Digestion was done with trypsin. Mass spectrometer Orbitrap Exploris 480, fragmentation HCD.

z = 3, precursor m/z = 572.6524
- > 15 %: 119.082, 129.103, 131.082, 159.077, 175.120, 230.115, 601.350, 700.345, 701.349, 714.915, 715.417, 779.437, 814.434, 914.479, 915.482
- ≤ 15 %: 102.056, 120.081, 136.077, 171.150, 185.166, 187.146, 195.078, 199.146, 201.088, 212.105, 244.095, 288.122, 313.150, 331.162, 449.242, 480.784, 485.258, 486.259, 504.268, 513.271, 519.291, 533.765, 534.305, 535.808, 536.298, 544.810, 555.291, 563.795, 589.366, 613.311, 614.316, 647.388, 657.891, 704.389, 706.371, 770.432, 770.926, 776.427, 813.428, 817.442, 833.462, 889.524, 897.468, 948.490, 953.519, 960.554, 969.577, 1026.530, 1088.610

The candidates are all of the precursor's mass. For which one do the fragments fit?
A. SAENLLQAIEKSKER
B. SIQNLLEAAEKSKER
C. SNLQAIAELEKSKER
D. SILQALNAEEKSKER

A: SAENLLQAIEKSKER. How many b and y ions match? 15 for A, 4 for B, 5 for C and 4 for D.

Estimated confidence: very strong, 99%
Fragment ions: Imm-E (102.056), a2 (131.082), b2 (159.077), y1 (175.120), b3 (288.122), y8^2 (480.784), y4 (519.291), y9-H2O^2 (535.808), y9-NH3^2 (536.298), y9^2 (544.810), y10^2 (601.350), y5 (647.388), y11^2 (657.891), y12^2 (714.915), y12^2 iso1 (715.417), y13-H2O^2 (770.432), y13-NH3^2 (770.926), y6 (776.427), y13^2 (779.437), y7 (889.524), y8 (960.554), y9 (1088.610)
Probable second peptide in the scan: TQTLSQYFR/2 at m/z 572.30, with b2 (230.115), b3 (331.162), y4 (613.311), y5 (700.345), y6 (813.428), y7 (914.479)